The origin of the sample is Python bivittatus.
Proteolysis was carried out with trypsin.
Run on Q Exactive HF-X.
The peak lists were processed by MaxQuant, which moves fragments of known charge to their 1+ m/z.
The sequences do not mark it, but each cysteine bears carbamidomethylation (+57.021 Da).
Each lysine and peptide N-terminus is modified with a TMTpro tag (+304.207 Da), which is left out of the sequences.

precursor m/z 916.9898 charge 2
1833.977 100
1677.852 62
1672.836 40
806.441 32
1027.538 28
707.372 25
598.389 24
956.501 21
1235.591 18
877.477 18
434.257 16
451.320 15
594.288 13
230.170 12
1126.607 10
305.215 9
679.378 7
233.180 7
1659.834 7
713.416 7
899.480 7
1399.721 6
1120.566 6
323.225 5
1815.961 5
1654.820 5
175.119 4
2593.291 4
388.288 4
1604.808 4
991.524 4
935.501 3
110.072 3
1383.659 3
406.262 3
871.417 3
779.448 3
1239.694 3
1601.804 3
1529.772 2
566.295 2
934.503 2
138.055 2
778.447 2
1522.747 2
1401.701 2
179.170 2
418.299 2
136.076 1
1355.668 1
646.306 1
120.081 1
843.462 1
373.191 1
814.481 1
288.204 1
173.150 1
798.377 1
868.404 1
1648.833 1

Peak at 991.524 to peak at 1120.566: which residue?
That is a gap of 129.042, so it matches glutamate (E) (residue mass 129.043).

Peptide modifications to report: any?
No reportable modification.

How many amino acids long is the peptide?
The peptide is 11 residues long.

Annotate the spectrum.
120.081: imm(F), 305.215: cleaved tag, 373.191: internal CLV, 406.262: a1, 434.257: b1, 451.320: y1, 566.295: a2, 594.288: b2, 598.389: y2, 679.378: a3, 707.372: b3, 713.416: y3, 778.447: a4, 806.441: b4, 877.477: b5, 899.480: y5, 934.503: b6, 956.501: y6, 991.524: b7, 1027.538: y7, 1120.566: b8, 1126.607: y8, 1235.591: b9, 1239.694: y9, 1399.721: y10

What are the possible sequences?
ECLVAGGEDFK
Conf.: 0.99

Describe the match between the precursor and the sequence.
Compared with the calculated m/z (916.9890), the error amounts to +0.8 ppm.

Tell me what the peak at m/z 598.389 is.
The signal at m/z 598.389 is annotated y2: the last 2 residues (FK), charge 1+.